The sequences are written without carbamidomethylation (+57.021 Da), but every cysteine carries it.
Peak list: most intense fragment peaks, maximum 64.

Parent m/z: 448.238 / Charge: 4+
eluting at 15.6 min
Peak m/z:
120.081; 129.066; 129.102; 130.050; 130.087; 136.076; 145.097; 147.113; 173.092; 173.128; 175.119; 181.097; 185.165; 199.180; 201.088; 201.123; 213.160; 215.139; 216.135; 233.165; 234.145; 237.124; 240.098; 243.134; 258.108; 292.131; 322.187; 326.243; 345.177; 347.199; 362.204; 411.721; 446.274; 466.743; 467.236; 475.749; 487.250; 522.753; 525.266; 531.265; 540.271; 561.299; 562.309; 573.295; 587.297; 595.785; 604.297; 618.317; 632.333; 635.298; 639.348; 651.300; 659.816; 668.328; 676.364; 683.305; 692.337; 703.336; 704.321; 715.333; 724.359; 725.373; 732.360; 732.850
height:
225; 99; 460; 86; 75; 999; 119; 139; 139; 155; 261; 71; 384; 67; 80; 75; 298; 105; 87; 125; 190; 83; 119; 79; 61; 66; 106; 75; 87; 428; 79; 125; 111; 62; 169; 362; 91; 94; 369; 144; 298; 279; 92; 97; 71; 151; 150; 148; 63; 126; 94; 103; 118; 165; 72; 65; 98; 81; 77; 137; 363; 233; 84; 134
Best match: VLLEQQEQEPQHRR
Match confidence: confident
Monoisotopic mass: 1788.9231 Da; Intensity explained: 33%; Bond coverage: 9 of 13; Residues the ladder does not order: V1-L2, P10-R13
Peak assignments: 175.12 = y1 | 185.17 = a2 | 213.16 = b2 | 326.24 = b3 | 347.20 = y5^2+ | 411.72 = y6^2+ | 466.74 = y7-H2O^2+ | 467.24 = y7-NH3^2+ | 475.75 = y7^2+ | 531.27 = y8-H2O^2+ | 540.27 = y8^2+ | 595.79 = y9-NH3^2+ | 604.30 = y9^2+ | 659.82 = y10-NH3^2+ | 668.33 = y10^2+ | 676.36 = y5-NH3 | 732.85 = y11^2+

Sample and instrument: Proteins were subjected to digestion with trypsin. Acquisition details: instrument Q Exactive HF, fragmentation HCD.